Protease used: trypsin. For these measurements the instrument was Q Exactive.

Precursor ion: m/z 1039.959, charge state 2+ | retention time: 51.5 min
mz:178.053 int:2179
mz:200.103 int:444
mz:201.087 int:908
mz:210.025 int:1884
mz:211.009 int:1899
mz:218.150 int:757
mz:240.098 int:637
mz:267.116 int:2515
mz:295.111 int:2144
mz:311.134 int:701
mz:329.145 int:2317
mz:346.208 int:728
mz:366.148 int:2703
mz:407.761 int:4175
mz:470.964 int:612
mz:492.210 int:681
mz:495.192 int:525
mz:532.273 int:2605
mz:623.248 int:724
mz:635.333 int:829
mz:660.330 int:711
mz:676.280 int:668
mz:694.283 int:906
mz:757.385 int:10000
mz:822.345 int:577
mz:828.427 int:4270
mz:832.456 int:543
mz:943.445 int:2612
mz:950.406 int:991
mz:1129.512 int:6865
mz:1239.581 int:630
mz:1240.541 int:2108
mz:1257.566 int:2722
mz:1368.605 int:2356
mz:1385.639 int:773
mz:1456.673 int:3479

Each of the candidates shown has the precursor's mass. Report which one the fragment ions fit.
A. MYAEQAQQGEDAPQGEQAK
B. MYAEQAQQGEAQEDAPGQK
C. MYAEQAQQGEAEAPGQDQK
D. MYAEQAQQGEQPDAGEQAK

Option A. Matched b and y ions by option: 18 for A, 12 for B, 12 for C and 15 for D.

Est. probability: 99%
Annotated peaks:
y2 218.15
y3 346.21
y5 532.27
y6 660.33
y7 757.39
y8 828.43
y9 943.45
y11 1129.51
y12 1257.57
y13 1385.64
y14 1456.67
b2 295.11
b3 366.15
b4 495.19
b5 623.25
b6 694.28
b7 822.35
b8 950.41
y12-NH3 1240.54
y13-NH3 1368.61
b6-H2O 676.28
a2 267.12
int(QA) 200.10
int(AE) 201.09
int(AEQ-H2O) 311.13
int(AEQ) 329.15
int(YAEQ) 492.21